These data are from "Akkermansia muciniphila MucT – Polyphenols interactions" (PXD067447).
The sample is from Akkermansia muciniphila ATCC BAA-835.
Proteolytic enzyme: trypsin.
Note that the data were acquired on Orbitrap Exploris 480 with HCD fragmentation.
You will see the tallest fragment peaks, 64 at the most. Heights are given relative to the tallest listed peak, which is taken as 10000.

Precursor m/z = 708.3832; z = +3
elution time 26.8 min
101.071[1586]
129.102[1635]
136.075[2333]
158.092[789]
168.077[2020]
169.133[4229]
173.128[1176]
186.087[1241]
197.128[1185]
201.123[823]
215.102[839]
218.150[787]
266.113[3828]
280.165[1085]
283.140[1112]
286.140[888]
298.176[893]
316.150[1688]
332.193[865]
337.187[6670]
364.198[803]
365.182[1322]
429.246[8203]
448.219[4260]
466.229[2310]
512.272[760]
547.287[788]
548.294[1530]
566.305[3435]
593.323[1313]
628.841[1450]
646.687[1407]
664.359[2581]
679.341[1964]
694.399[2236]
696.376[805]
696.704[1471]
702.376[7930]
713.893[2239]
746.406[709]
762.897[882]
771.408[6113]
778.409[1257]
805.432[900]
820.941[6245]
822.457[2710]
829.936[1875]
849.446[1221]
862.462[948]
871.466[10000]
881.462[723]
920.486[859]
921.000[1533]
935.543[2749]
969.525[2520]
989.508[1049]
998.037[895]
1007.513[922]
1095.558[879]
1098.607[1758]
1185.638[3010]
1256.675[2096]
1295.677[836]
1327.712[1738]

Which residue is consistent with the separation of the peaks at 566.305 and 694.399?
The spacing of 128.094 matches lysine (K), whose residue mass is 128.095.

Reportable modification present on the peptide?
No, none.

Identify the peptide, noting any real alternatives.
QGPVTVDVAASYLQKHPNAK
Match probability: 0.99

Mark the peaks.
101.071 [a1], 129.102 [y1-H2O], 136.075 [imm(Y)], 158.092 [a2], 168.077 [b2-H2O], 169.133 [internal PV-CO], 186.087 [b2], 197.128 [internal PV], 201.123 [y2-NH3], 215.102 [internal VD], 218.150 [y2], 266.113 [b3-NH3], 280.165 [internal PVT-H2O], 283.140 [b3], 286.140 [internal DVA], 298.176 [internal PVT], 316.150 [internal TVD], 332.193 [y3], 364.198 [b4-H2O], 365.182 [b4-NH3], 429.246 [y4], 466.229 [b5-NH3], 512.272 [internal PVTVD], 566.305 [y5], 593.323 [y10++], 628.841 [y11++], 646.687 [y18+++], 664.359 [y12++], 679.341 [b7-H2O], 694.399 [y6], 702.376 [p-H2O+++], 713.893 [y13++], 762.897 [y14-NH3++], 771.408 [y14++], 778.409 [b8-H2O], 805.432 [y7-NH3], 820.941 [y15++], 822.457 [y7], 849.446 [b9-H2O], 862.462 [y16-H2O++], 871.466 [y16++], 920.486 [b10-H2O], 921.000 [y17++], 935.543 [y8], 969.525 [y18++], 998.037 [y19++], 1007.513 [b11-H2O], 1098.607 [y9], 1185.638 [y10], 1256.675 [y11], 1327.712 [y12]